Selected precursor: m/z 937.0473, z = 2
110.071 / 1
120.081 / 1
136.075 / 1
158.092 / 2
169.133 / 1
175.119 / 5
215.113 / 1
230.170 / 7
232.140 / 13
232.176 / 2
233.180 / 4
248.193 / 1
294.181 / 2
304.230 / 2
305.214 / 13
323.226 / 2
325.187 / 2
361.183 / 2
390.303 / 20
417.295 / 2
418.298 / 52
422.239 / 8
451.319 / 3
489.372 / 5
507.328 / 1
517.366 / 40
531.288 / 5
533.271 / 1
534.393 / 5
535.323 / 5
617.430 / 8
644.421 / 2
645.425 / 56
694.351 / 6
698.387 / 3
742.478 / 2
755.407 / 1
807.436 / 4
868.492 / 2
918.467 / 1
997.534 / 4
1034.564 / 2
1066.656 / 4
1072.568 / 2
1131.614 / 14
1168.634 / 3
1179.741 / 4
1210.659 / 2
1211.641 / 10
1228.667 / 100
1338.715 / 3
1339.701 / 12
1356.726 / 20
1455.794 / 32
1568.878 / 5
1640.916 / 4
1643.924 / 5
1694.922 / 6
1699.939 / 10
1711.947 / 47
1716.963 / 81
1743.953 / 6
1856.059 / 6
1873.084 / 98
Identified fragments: imm Y at 136.075, y1-17 at 158.092, y1 at 175.119, y2-17 at 215.113, y2 at 232.140, int. PPV at 294.181, intact tag at 305.214, int. VQP at 325.187, y3 at 361.183, a1 at 390.303, b1 at 418.298, int. VQPP at 422.239, a2 at 489.372, b2 at 517.366, y5 at 531.288, int. PPVQI at 535.323, a3 at 617.430, b3 at 645.425, y6 at 694.351, int. PPVQIY at 698.387, b4 at 742.478, y7 at 807.436, y8-17 at 918.467, y9 at 1034.564, b7 at 1066.656, y10 at 1131.614, b8 at 1179.741, y11-18 at 1210.659, y11-17 at 1211.641, y11 at 1228.667, y12-18 at 1338.715, y12-17 at 1339.701, y12 at 1356.726, y13 at 1455.794, prec at 1873.084
Best hit: (tmtpro)-LVQPPVQIYGLEGR
Estimated confidence: 99%
Modified residues: a TMTpro tag on the N-terminus | Monoisotopic mass: 1872.0794 Da | Mass error: +0.4 ppm | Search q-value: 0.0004 | From protein: ATP synthase peripheral stalk subunit OSCP, mitochondrial (ATP5PO, A0A9F2MVE1) | Organism: Python bivittatus

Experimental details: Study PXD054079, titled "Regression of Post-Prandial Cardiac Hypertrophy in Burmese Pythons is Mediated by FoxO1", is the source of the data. In terms of species, the sample is from Python bivittatus. Experimental condition: material: heart ventricle tissue; mixed: pooled feeding timepoints (TMT multiplex). Proteins were proteolysed with trypsin. The experiment used Q Exactive HF-X as its mass spectrometer. Fragment m/z values are singly charged equivalents where a charge could be assigned, and as recorded otherwise.